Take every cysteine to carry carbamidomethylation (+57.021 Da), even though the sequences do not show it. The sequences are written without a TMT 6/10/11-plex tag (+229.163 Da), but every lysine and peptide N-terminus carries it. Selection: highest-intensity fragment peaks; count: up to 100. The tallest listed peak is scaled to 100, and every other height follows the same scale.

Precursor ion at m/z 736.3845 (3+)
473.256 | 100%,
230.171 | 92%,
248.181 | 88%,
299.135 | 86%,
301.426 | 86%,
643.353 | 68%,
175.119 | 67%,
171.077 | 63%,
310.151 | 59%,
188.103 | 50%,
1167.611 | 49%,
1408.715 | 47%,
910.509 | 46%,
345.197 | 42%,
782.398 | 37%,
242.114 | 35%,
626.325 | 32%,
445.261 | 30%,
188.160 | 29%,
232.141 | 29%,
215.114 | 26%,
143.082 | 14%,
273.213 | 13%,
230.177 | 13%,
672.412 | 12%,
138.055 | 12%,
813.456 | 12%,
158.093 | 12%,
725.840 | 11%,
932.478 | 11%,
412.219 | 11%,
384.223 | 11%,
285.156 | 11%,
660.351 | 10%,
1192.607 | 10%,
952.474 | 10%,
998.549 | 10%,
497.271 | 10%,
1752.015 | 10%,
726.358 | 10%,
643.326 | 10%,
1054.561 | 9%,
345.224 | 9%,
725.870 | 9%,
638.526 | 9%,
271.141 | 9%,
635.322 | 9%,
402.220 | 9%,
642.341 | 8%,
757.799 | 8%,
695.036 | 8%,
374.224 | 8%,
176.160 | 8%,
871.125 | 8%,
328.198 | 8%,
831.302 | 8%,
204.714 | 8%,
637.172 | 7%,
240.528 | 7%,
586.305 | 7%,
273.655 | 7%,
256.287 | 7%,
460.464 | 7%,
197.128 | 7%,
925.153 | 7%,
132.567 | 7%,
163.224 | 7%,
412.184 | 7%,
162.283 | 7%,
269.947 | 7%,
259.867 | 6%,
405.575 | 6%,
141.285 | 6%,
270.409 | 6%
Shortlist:
#1 DGAP[Oxidation]GRP[Oxidation]GAP[Oxidation]GSPGLP[Oxidation]GQIGR - 0.75
Neutral mass: 2206.132 Da
Peaks accounted for: b3+ at 473.256 | cleaved tag at 230.171 | internal P[Oxidation]GQ at 299.135 | y6+ at 643.353 | y1+ at 175.119 | internal P[Oxidation]G at 171.077 | y12+ at 1167.611 | y15+ at 1408.715 | y9+ at 910.509 | b1+ at 345.197 | b6-NH3+ at 782.398 | internal GAP[Oxidation] at 242.114 | y6-NH3+ at 626.325 | a3+ at 445.261 | y2+ at 232.141 | y2-NH3+ at 215.114 | internal P[Oxidation]G-CO at 143.082 | y8+ at 813.456 | y1-NH3+ at 158.093 | internal LP[Oxidation]GQ at 412.219 | b8-NH3+ at 952.474 | b14++ at 726.358 | b5+ at 643.326 | y11+ at 1054.561 | y3+ at 345.224 | b2+ at 402.220 | a2+ at 374.224 | y3-NH3+ at 328.198 | b4+ at 586.305 | internal P[Oxidation]GAP[Oxidation]G at 412.184

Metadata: Material from Mus musculus was analysed. Sample details: run type: fraction series; material: hippocampus; time: 12 months of age; extract: RIPA-insoluble fraction (8 M urea, 2% SDS); tmt mix: wild type and N40K transgenic; fraction: 25. Protease used: trypsin. Note that the data were acquired on Q Exactive HF with HCD fragmentation.